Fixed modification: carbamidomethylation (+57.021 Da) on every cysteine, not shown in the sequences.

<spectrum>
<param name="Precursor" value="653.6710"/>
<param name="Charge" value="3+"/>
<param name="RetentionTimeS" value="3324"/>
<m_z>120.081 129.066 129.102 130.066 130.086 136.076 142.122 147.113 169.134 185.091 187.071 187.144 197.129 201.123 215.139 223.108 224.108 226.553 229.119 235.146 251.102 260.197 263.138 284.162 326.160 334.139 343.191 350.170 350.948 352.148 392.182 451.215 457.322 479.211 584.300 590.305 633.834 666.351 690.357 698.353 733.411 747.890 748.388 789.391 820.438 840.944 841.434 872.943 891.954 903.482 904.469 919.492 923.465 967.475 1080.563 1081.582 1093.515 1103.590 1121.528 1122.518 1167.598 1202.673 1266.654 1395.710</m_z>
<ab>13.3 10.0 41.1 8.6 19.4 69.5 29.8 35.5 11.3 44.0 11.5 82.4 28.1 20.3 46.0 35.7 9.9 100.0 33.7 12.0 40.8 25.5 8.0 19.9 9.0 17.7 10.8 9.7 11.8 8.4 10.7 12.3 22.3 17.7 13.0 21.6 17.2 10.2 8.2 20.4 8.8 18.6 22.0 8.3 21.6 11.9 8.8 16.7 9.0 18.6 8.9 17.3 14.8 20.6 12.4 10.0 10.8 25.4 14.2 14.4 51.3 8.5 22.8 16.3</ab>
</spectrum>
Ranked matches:
1) ITSYVEVSLM(ox)SSKEEIK, 99%
Modifications: oxidation on M10
Chemical formula: C85H143N19O31S
Theoretical neutral mass: 1957.9918 Da
Precursor error: -0.3 ppm
Matched intensity: 67%
Backbone bonds with an ion: 12 of 16
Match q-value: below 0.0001
Source protein: Uncharacterized protein (Ferpe_1916, H9UEM2)
Location: 104-120
Observed mass: 1957.991 Da
Fragment annotation: 129.10: y1-H2O+, 130.09: y1-NH3+, 136.08: immonium Y, 147.11: y1+, 187.14: a2+, 197.13: b2-H2O+, 201.12: int(SL), 215.14: b2+, 223.11: int(SY-CO), 229.12: int(VE), 235.15: int(YV-CO), 251.10: int(SY), 260.20: y2+, 263.14: int(YV), 284.16: b3-H2O+, 334.14: int(TSY-H2O), 350.17: int(SYV), 352.15: int(TSY), 392.18: int(YVE), 479.21: int(SYVE), 584.30: y10++, 633.83: y11++, 698.35: y12++, 733.41: y6+, 747.89: y13++, 748.39: y13++ iso1, 820.44: y7+, 840.94: y15-CH4SO++, 872.94: y15++, 903.48: y8-CH4SO+, 923.47: y16++, 967.48: y8+, 1080.56: y9+, 1103.59: y10-CH4SO+, 1167.60: y10+, 1266.65: y11+, 1395.71: y12+

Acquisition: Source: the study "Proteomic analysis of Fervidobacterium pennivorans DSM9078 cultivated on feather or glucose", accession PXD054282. The sample was obtained from Fervidobacterium pennivorans DSM 9078. Conditions of this sample: strain: DSM 9078; genome: CP003260. Protein digestion was performed with trypsin. Data were collected on Orbitrap Exploris 480.